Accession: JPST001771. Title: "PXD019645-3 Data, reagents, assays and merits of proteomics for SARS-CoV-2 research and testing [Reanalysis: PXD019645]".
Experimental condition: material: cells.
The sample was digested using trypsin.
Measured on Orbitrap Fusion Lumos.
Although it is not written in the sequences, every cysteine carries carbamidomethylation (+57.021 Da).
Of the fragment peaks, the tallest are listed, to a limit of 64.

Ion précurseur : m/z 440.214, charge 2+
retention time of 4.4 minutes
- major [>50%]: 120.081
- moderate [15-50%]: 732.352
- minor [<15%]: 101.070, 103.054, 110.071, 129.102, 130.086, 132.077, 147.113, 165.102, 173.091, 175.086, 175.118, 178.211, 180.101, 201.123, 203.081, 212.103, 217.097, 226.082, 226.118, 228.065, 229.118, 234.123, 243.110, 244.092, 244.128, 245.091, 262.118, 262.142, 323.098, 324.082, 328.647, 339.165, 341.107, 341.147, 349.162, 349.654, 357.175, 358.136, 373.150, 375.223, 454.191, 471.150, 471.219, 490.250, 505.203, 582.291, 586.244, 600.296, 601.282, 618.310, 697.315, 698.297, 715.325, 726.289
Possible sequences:
- FNQDLDK, 99%
Intensity explained: 79%
Cleavages seen: 6 of 6
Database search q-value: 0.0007
Ion assignments: imm(Q) 101.07, imm(F) 120.08, y1-H2O 129.10, y1-NH3 130.09, y1 147.11, int DL-CO 201.12, int DL 229.12, a2 234.12, int NQ 243.11, int QD 244.09, y2-H2O 244.13, b2-NH3 245.09, b2 262.12, y2 262.14, int QDL 357.18, int NQD 358.14, b3-NH3 373.15, y3 375.22, int NQDL 471.22, y4 490.25, b4 505.20, y5-H2O 600.30, y5-NH3 601.28, y5 618.31, y6-NH3 715.33, y6 732.35